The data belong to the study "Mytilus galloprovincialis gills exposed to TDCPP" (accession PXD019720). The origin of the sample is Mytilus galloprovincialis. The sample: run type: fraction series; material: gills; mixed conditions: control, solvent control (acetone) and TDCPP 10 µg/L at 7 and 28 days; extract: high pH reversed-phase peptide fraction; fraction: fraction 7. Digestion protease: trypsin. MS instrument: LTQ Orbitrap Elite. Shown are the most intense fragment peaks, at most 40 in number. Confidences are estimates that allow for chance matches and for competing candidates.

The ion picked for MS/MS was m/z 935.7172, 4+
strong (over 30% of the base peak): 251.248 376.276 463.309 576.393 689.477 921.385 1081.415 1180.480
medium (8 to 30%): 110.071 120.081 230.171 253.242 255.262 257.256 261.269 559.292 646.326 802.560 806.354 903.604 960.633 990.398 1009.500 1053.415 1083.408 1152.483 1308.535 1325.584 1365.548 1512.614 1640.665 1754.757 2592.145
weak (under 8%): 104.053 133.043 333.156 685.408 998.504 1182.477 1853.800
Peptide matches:
  (+229.16)-EAESC(+57.02)DC(+57.02)VQGFQLTHSLGGGTGAGMGTLLISK(+229.16): almost certain, 99%
PTMs: a TMT 6/10/11-plex tag on the N-terminus, carbamidomethylation on C5, carbamidomethylation on C7 and a TMT 6/10/11-plex tag on K32 | Formula: C152[13C]8H261N41[15N]2O53S3 | Theoretical neutral mass: 3738.8421 Da | Mass error: -0.6 ppm | Bonds covered: 18 of 31 | Protein match: Tubulin beta chain (MGAL_10B069054, A0A8B6BWE2) | Organism: Mytilus galloprovincialis
Labelled peaks: 463.31 = y2, 576.39 = y3, 689.48 = y4, 1081.42 = b7, 1180.48 = b8, 921.39 = b6, 376.28 = y1, 1308.54 = b9, 230.17 = intact tag, 802.56 = y5, 559.29 = b3, 1640.67 = b12, 960.63 = y7, 1512.61 = b11, 1365.55 = b10, 2592.15 = b23, 1053.42 = a7, 646.33 = b4, 1152.48 = a8, 110.07 = imm. H, 806.35 = b5, 903.60 = y6, 120.08 = imm. F, 104.05 = imm. M, 133.04 = imm. C(cam), 333.16 = int. QGF